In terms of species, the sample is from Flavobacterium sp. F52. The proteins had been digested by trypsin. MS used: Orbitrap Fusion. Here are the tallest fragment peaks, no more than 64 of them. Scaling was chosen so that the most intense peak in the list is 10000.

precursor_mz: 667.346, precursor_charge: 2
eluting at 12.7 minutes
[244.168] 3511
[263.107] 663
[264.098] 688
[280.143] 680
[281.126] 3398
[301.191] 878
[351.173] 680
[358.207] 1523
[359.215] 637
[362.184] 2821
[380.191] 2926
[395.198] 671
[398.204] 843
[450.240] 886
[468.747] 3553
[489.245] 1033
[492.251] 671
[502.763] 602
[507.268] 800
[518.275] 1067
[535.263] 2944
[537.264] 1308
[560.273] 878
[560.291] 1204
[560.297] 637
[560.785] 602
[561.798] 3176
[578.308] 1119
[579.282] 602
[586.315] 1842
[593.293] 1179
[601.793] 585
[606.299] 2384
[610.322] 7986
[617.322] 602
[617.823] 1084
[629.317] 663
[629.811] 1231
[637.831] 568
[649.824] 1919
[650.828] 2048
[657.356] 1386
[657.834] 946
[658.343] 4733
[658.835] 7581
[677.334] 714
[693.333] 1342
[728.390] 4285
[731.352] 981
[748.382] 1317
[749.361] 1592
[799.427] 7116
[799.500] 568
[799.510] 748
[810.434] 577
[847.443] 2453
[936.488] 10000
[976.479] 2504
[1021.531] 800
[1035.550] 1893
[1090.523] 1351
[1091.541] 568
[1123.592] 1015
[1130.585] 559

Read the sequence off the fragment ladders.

The precursor, m/z 667.346 with charge state 2+, has neutral mass 1332.677 Da.

y series from the C-terminal end, starting value H2O + H+ (19.018):
y2 244.168: +225.150 = possibly K + P
y3 358.207: +114.039 = N
y5 586.315: +228.108 = possibly D + L/I, or E + V, or M + P
y6 657.356: +71.041 = A
y7 728.390: +71.034 = A
y8 799.427: +71.037 = A
y9 936.488: +137.061 = H
y10 1035.550: +99.062 = V
Gap between the last y ion and the whole peptide (MH+): 298.13 = an unassigned stretch

b series, read from the N-terminus, beginning at a proton (1.007):
b? 398.204: +397.197 = an unassigned stretch
b? 535.263: +137.059 = H
b? 606.299: +71.036 = A
b? 677.334: +71.035 = A
b? 748.382: +71.048 = A
b? 847.443: +99.061 = V
b? 976.479: +129.036 = E
b? 1090.523: +114.044 = N
(MH+ - H2O) less the final b ion: 225.15 = possibly K + P

Reading, N- to C-terminus: <298.13>VHAAAVEN<225.150> (unresolved stretches are given as masses).

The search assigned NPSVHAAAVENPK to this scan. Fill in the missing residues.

298.13 = NPS (calculated 298.128)
225.150 = PK (calculated 225.148)
Its calculated mass is 1332.679 Da, and the precursor gives 1332.677.

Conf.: 99%
Marked peaks: y_2 244.168, b_3-H2O 281.126, y_3 358.207, b_4-H2O 380.191, b_4 398.204, y_9++ 468.747, int(PSVHA) 492.251, a_5 507.268, y_10++ 518.275, b_5 535.263, y_11++ 561.798, y_5 586.315, b_6 606.299, y_12++ 610.322, y_6 657.356, p-H2O++ 658.343, p-NH3++ 658.835, b_7 677.334, y_7 728.390, b_8-NH3 731.352, b_8 748.382, y_8 799.427, b_9 847.443, y_9 936.488, b_10 976.479, y_10 1035.550, b_11 1090.523